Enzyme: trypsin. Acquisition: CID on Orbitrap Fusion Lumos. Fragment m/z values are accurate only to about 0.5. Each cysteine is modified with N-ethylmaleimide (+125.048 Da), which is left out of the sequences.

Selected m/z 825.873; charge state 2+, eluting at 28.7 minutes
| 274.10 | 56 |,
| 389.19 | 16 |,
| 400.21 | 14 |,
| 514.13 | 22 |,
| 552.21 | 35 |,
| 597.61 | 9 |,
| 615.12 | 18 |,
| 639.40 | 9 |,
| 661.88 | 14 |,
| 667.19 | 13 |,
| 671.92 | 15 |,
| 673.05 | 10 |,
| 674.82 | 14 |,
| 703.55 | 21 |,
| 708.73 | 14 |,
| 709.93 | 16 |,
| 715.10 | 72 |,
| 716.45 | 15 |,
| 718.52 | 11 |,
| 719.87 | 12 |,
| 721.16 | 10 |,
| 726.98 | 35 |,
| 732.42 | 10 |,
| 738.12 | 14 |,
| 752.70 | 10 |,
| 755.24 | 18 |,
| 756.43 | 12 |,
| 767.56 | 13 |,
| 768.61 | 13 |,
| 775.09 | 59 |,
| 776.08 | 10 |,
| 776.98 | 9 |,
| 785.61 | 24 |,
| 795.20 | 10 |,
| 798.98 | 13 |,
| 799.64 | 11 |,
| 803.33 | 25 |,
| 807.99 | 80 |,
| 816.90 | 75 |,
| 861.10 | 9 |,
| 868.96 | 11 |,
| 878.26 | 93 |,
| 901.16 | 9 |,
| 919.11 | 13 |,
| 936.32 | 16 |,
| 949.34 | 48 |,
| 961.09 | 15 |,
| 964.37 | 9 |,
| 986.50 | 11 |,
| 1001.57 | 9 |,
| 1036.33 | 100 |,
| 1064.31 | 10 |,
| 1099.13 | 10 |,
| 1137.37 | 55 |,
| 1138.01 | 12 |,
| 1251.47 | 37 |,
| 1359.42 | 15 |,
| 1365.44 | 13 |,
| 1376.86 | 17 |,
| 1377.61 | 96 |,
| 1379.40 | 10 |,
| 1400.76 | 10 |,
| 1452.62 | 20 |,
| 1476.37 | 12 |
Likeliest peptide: TPSNNTSAYYYDVR (prob. 99%)
Mods: none
Molecular formula: C72H103N19O26
Calculated monoisotopic mass: 1649.7322 Da
Order not fixed by the main ion series: none
Fragment assignments: 274.10 = y2, 389.19 = y3, 400.21 = b4, 514.13 = b5, 552.21 = y4, 615.12 = b6, 715.10 = y5, 726.98 = y12^2, 755.24 = b8-18, 775.09 = y13^2, 816.90 = p-18^2, 878.26 = y6, 936.32 = b9, 949.34 = y7, 1036.33 = y8, 1137.37 = y9, 1251.47 = y10, 1359.42 = b12-18, 1365.44 = y11, 1377.61 = b12, 1452.62 = y12, 1476.37 = b13